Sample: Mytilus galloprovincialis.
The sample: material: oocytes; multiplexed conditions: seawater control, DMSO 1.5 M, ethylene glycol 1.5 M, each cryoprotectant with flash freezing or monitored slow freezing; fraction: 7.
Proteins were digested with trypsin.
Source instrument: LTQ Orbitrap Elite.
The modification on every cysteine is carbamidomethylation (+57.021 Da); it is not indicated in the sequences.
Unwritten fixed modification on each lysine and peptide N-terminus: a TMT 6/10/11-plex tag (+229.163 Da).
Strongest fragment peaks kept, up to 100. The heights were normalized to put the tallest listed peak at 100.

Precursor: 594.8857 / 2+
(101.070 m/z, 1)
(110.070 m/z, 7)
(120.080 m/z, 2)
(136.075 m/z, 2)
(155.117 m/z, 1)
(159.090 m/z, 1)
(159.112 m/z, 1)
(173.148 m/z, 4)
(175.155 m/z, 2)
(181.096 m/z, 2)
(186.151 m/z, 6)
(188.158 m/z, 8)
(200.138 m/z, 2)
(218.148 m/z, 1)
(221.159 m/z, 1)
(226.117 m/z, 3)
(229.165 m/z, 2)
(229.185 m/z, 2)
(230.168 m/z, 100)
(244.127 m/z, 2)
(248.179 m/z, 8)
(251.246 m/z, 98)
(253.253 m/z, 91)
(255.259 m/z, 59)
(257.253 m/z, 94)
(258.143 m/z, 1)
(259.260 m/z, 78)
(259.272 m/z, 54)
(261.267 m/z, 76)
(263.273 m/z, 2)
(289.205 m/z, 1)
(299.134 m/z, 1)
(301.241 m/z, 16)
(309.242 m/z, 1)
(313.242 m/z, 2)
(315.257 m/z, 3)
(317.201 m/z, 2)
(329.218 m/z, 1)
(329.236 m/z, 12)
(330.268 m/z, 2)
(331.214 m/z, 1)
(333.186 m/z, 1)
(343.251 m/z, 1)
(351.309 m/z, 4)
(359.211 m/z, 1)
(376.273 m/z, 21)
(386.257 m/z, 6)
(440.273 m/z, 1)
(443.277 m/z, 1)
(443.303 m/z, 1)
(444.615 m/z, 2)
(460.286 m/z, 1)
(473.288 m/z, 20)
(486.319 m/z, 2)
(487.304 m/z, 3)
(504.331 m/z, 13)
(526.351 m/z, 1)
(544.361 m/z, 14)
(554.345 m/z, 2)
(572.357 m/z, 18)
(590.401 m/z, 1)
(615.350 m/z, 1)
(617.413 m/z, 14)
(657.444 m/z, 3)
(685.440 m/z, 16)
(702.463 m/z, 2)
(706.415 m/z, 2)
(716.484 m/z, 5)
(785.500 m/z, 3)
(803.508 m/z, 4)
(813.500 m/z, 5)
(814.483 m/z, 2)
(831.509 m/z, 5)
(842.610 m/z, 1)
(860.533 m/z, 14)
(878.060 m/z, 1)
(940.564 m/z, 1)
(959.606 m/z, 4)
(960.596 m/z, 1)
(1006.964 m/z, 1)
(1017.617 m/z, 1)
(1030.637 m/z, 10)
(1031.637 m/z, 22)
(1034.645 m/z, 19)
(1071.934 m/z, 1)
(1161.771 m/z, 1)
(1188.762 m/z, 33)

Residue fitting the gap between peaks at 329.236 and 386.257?
Observed 57.021, residue mass 57.021, matched to glycine (G).

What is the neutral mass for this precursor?
1187.757 Da = 2 × (m/z − 1.00728).

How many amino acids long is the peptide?
Residues: 7.

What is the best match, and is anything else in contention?
VGSVLQK
Confidence in the match: 99%
Could also be: none

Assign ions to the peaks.
230.168 is intact tag, 1188.762 is precursor+, 376.273 is y(1)+, 473.288 is b(3)+, 572.357 is b(4)+, 301.241 is a(1)+, 685.440 is b(5)+, 617.413 is y(3)+, 544.361 is a(4)+, 860.533 is y(6)+, 504.331 is y(2)+, 329.236 is b(1)+, 386.257 is b(2)+, 813.500 is b(6)+, 716.484 is y(4)+, 803.508 is y(5)+, 785.500 is y(5)-H2O+, 487.304 is y(2)-NH3+, 657.444 is a(5)+, 554.345 is b(4)-H2O+, 486.319 is y(2)-H2O+, 101.070 is Imm-Q

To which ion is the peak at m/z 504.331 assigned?
The identity of the m/z 504.331 peak is y(2)+: the last 2 residues (QK), charge 1+.